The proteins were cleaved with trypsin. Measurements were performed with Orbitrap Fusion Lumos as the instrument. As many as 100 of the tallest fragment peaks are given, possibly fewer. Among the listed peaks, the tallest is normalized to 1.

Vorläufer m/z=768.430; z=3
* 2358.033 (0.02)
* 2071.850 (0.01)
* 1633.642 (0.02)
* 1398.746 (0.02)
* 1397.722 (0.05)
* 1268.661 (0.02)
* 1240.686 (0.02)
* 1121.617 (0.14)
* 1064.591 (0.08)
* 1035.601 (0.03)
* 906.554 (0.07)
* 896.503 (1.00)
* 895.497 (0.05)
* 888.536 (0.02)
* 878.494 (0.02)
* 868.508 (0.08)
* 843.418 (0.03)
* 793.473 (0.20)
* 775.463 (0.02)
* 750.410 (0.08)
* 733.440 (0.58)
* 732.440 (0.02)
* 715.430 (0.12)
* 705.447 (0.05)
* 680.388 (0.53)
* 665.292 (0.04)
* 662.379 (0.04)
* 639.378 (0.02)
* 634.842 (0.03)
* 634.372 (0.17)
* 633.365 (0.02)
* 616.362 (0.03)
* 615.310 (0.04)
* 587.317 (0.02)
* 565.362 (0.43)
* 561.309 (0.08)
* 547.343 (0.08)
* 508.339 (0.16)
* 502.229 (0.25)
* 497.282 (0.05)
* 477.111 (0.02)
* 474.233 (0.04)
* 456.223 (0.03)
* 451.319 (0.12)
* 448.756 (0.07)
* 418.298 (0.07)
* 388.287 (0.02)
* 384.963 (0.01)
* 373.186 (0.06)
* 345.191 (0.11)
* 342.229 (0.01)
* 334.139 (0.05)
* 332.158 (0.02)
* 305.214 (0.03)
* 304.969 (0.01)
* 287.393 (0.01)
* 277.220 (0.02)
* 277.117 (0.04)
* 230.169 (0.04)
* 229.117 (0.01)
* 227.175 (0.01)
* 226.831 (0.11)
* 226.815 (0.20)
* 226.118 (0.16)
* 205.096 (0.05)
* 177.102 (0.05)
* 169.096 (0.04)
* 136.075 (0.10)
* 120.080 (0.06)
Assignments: y1 +K(tmtpro) 451.32 | y2 +G 508.34 | y3 +G 565.36 | y4 +D 680.39 | y5 +L 793.47 | y6 +L 906.55 | y7 +E 1035.60 | b1 +(tmtpro)-L 418.30 | b2 +E 547.34 | b3 +S 634.37 | b4 +V 733.44 | b5 +Y 896.50 | b7 +PA 1064.59 | b8 +G 1121.62 | b10 +FE 1397.72 | y4-H2O 662.38 | y5-H2O 775.46 | b3-H2O 616.36 | b4-H2O 715.43 | b5-H2O 878.49 | a4 705.45 | a5 868.51 | internal PA 169.10 | internal GF-CO 177.10 | internal GF 205.10 | internal PAG 226.12 | internal LL 227.18 | internal LD 229.12 | internal FE 277.12 | internal YPA 332.16 | internal GFE 334.14 | internal PAGF 373.19 | internal PAGFE 502.23 | internal PAGFEL 615.31 | imm(F) 120.08 | imm(Y) 136.08 | cleaved tag 305.21
What it could be:
* (tmtpro)-LESVYPAGFELLDGGK(tmtpro) (confidence 0.99)
Elemental formula: C94[13C]14H169N19[15N]4O31
Calculated mass: 2302.2706 Da
Matched intensity: 80%
Stretches of unproven order: P6-A7